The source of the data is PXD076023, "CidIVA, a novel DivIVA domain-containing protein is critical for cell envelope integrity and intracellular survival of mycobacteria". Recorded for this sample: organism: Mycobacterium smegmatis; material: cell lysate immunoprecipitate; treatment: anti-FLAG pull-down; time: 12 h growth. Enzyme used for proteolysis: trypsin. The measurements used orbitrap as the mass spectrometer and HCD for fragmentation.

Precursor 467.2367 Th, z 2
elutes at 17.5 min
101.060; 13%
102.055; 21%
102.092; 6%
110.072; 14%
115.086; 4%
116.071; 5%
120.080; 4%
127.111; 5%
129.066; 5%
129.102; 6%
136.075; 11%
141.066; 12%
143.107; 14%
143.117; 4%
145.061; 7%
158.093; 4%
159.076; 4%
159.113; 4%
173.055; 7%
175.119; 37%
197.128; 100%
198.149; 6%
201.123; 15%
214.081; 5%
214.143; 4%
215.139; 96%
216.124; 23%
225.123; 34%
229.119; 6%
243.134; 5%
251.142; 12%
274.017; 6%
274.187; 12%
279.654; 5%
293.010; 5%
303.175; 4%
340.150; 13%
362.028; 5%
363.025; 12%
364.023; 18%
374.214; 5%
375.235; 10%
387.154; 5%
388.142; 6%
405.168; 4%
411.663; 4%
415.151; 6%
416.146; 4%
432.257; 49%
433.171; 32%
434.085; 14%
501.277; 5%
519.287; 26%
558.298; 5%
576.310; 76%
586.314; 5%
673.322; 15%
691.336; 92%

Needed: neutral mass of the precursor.
M = (m/z − 1.00728) × 2 = 932.459 Da.

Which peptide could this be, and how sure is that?
ELDGSGTVR
Estimated confidence: 99%
Competing matches: none found

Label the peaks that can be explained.
a1 at 102.055; internal GT-H2O at 141.066; internal GS at 145.061; y1-NH3 at 158.093; internal GT at 159.076; internal DG at 173.055; y1 at 175.119; internal TV at 201.123; a2 at 215.139; b2-H2O at 225.123; internal LD at 229.119; b2 at 243.134; y5-H2O²⁺ at 251.142; y2 at 274.187; y6-H2O²⁺ at 279.654; b3-H2O at 340.150; y3 at 375.235; y4 at 432.257; y5-H2O at 501.277; y5 at 519.287; y6-H2O at 558.298; y6 at 576.310; y7-H2O at 673.322; y7 at 691.336

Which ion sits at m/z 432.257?
m/z 432.257 is labelled y4, which refers to the last 4 residues (GTVR), charge 1+.

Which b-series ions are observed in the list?
b2.